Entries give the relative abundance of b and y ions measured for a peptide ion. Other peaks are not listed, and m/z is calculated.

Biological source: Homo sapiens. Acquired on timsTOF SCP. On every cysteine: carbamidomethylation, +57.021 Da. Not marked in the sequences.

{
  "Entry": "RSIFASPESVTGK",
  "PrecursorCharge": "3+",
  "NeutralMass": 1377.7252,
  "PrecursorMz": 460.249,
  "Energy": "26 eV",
  "mz": [244.140,252.650,305.182,331.685,357.224,359.193,491.282,504.293,575.330,620.325,662.362,717.378,804.410,875.447],
  "h": [34.6,77.6,56.9,63.8,58.5,84.6,35.6,64.9,54.2,50.0,100.0,53.2,42.6,12.2],
  "ann": ["b2","b4++","y3","b6++","b3","y7++","y5","b4","b5","y6","b6","y7","y8","y9"]
}

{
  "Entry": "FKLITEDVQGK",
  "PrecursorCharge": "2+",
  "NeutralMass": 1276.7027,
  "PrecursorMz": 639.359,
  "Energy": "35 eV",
  "mz": [276.171,332.193,389.255,431.261,502.339,546.288,675.331,732.429,776.378,847.456,889.463,1002.547],
  "h": [46.1,57.7,56.1,54.4,52.2,33.0,24.7,15.9,42.3,34.1,43.4,100.0],
  "ann": ["b2","y3","b3","y4","b4","y5","y6","b6","y7","b7","y8","y9"]
}

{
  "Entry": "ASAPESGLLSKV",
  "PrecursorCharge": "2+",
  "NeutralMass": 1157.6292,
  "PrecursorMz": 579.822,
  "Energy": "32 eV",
  "mz": [246.181,327.166,333.213,446.297,456.209,559.381,600.262,616.403,703.435,713.346,826.430,832.477,929.530,1000.567,1087.599],
  "h": [15.0,18.7,30.2,16.8,18.0,15.4,12.2,35.7,37.8,26.2,11.7,27.3,100.0,8.9,23.6],
  "ann": ["y2","b4","y3","y4","b5","y5","b7","y6","y7","b8","b9","y8","y9","y10","y11"]
}